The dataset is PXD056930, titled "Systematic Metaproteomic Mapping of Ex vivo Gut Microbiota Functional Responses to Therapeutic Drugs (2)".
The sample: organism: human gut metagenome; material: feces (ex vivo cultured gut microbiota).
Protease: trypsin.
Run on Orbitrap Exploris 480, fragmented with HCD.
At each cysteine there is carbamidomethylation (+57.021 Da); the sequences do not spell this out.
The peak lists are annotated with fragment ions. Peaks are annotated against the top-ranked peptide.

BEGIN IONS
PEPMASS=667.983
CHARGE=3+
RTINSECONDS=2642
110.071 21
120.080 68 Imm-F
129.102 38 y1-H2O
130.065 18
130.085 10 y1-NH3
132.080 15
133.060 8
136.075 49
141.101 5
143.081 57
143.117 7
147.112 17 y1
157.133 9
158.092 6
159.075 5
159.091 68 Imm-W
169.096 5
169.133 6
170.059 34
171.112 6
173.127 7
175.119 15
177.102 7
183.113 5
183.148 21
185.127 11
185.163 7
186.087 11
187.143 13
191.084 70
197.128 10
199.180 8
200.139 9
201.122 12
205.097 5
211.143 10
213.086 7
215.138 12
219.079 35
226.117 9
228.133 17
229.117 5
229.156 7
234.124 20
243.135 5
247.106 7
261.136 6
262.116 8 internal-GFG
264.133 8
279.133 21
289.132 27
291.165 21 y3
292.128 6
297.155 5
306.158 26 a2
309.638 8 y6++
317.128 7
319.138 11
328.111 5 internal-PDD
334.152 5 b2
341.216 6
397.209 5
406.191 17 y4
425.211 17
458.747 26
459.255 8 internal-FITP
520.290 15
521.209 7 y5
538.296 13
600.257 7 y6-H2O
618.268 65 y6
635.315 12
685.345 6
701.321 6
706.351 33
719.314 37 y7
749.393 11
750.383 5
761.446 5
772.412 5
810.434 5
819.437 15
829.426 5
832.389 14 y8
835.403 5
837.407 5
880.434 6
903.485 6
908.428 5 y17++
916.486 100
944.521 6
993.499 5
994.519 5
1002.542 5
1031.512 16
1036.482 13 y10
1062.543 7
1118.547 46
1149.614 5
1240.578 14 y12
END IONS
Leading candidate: WFNADKGFGFITPDDGSK (almost certain, 99%)
Elemental formula: C93H128N22O28 | Explained intensity: 30%
Looks chimeric with: SMSDPIADMLTR [z=2] - 175.119 [y1], 219.079 [b2], 520.290 [y4], 635.315 [y5], 706.351 [y6], 819.437 [y7], 916.486 [y8], 1031.512 [y9], 1118.547 [y10]